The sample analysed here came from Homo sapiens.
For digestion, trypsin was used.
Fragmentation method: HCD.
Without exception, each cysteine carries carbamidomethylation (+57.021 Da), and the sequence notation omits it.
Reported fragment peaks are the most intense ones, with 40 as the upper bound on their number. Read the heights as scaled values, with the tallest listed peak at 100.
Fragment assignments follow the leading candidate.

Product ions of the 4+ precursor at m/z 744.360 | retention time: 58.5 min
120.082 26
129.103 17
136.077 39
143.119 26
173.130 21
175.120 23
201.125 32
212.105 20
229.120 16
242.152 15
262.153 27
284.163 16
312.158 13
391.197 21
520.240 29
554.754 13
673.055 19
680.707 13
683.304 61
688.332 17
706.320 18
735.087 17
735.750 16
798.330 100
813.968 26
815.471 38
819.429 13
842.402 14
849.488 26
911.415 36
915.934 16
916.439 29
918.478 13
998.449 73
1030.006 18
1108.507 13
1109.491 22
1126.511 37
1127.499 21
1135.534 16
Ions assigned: y6 798.33, y8 998.45, y5 683.30, imm(Y) 136.08, y9 1126.51, y7 911.42, b2 201.13, y4 520.24, b8-H2O 916.44, y2 262.15, imm(F) 120.08, y1 175.12, y9-NH3 1109.49, a2 173.13, y3 391.20, b6-H2O 688.33, b10 1135.53, internal LD 229.12, internal QL 242.15, b3-H2O 312.16, y9-H2O 1108.51, b7 819.43, y9-H2O^2 554.75
Putative peptide: ISETFQLDSNLGEISTLQSLDYEESR [probable]
Mods: none
Formula: C127H200N32O50
Theoretical neutral mass: 2973.4091 Da
Intensity explained: 68%
Protein: Protocadherin gamma-A5 (PCDHGA5, Q9Y5G8)
Position in protein: 288-313
Protein's organism: Homo sapiens
Precursor neutral mass: 2973.411 Da
Residues the ladder does not order: I1-S2, E3-L7, D8-N10, L11-L17